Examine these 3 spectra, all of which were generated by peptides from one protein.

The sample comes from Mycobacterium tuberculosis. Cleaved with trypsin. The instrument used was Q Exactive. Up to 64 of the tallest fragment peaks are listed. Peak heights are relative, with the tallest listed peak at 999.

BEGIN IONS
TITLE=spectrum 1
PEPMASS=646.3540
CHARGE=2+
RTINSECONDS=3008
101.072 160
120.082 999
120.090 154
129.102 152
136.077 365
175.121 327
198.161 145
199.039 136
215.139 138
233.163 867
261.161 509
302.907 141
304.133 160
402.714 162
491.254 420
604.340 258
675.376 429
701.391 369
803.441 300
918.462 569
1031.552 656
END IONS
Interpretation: FLLDQAITSAGR (99%)
Assigned peaks: {"immonium F": 120.082, "a2": 233.163, "y10": 1031.552, "y9": 918.462, "b2": 261.161, "y7": 675.376, "y5": 491.254, "y1": 175.121, "y8": 803.441, "y6": 604.340, "immonium Q": 101.072, "internal-IT": 215.139}

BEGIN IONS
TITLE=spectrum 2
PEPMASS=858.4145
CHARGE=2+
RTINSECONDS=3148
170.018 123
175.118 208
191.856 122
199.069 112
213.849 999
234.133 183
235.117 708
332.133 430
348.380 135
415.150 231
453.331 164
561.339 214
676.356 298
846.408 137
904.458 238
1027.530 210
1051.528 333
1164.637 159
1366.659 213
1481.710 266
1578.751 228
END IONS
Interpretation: HPDSDIFLDDVTVSR (99%)
Assigned peaks: {"b2": 235.117, "b3-H2O": 332.133, "y9": 1051.528, "y6": 676.356, "y13": 1481.710, "y8": 904.458, "y14": 1578.751, "y5": 561.339, "y12": 1366.659, "y1": 175.118, "y10": 1164.637}

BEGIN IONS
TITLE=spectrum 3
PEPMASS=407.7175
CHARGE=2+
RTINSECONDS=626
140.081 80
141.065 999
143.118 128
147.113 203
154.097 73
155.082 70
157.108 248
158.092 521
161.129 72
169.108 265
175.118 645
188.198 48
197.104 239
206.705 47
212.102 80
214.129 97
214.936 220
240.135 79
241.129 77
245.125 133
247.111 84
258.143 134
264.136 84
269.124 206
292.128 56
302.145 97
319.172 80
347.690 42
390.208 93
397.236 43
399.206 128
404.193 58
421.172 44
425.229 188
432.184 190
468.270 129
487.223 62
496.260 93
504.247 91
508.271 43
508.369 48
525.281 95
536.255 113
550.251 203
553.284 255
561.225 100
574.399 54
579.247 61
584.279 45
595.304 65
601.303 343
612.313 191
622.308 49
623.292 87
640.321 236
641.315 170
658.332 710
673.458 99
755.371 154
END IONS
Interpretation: RGPNAGSR (99%)
Assigned peaks: {"y7": 658.332, "y1": 175.118, "y1-NH3": 158.092, "y6": 601.303, "b6": 553.284, "y1-H2O": 157.108, "b2-NH3": 197.104, "b7": 640.321, "internal-GPN": 269.124, "b4": 425.229, "y2-NH3": 245.125, "prec-NH3++": 399.206, "b6-NH3": 536.255, "b2": 214.129, "y3-NH3": 302.145, "b5": 496.260, "y4": 390.208, "y5": 504.247, "b7-NH3": 623.292, "internal-PN": 212.102, "y3": 319.172, "internal-GP": 155.082, "y5-NH3": 487.223, "b7-H2O": 622.308, "y6-NH3": 584.279}

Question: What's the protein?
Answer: Glycogen accumulation regulator GarA (garA, P9WJA9).

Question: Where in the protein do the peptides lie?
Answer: RGPNAGSR (62-69), FLLDQAITSAGR (70-81), HPDSDIFLDDVTVSR (82-96).

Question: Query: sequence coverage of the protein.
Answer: A total of 35 of 162 residues (22%).